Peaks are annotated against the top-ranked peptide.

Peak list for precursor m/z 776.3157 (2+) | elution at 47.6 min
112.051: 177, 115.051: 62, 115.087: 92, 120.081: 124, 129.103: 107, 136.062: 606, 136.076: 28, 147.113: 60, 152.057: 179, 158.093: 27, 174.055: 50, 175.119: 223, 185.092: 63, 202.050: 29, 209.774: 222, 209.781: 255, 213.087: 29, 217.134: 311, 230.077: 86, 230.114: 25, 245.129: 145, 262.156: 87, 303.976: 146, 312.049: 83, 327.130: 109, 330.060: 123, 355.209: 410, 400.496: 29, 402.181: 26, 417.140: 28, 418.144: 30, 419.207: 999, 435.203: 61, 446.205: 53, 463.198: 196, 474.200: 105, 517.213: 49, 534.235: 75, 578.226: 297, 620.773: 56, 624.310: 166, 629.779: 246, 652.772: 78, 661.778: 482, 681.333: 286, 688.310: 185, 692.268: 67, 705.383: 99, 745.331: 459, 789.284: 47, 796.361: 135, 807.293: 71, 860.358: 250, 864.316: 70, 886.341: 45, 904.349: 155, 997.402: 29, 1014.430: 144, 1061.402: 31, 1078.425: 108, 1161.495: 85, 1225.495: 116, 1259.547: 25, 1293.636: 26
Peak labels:
419.207 → y3
661.778 → y11^2
745.331 → y7
355.209 → y3-CH4SO
217.134 → internal-PF-CO
578.226 → internal-DPFW(diox)
681.333 → y7-CH4SO
860.358 → y8
629.779 → y11-CH4SO^2
175.119 → y1
463.198 → internal-PFW(diox)
688.310 → y6
624.310 → y6-CH4SO
245.129 → internal-PF
1014.430 → y9-CH4SO
796.361 → y8-CH4SO
120.081 → imm. F
1225.495 → y10
327.130 → b4
1078.425 → y9
474.200 → b5
230.077 → b3
1161.495 → y10-CH4SO
652.772 → y11-H2O^2
534.235 → y4
807.293 → b7
864.316 → b8
692.268 → b6
185.092 → internal-DP-CO
115.051 → b2
446.205 → a5
517.213 → y4-NH3
789.284 → b7-H2O
1061.402 → y9-NH3
213.087 → internal-DP
158.093 → y1-NH3
402.181 → y3-NH3
Best hit: GGDPFW(diox)DGPGDPM(ox)R (70%); alternatively GGDPFW(diox)DGPGDP(ox)MR (20%)
Same sequence; the site is what is uncertain.
Taxon: Mus musculus

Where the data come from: The sample material stems from Mus musculus. Recorded for this sample: material: brain hemisphere dissociated cells; genotype: wild type (R6/2 littermate); treatment: UV cross-linked (254 nm); extract: oligo(dT) pull-down of RNA-bound peptides; method: Q Exactive HF, C18 nanoLC, DDA. Enzyme used for proteolysis: trypsin. Ion dissociation was performed by HCD.